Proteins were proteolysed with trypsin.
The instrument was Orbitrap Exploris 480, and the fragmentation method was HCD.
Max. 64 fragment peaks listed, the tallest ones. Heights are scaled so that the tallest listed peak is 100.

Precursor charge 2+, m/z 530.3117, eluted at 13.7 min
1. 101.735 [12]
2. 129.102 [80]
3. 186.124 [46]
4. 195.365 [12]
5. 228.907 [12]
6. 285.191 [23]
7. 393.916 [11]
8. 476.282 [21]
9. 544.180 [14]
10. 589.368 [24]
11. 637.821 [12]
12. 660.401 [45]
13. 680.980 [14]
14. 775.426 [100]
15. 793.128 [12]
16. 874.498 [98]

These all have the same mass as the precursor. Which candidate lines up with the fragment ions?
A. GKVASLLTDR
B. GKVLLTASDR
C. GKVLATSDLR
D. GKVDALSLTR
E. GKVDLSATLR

Answer: D
b and y ions matched: 4 for A, 4 for B, 4 for C, 7 for D and 5 for E.

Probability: 0.99
Peak identities: 186.12 b2; 285.19 b3; 476.28 y4; 589.37 y5; 660.40 y6; 775.43 y7; 874.50 y8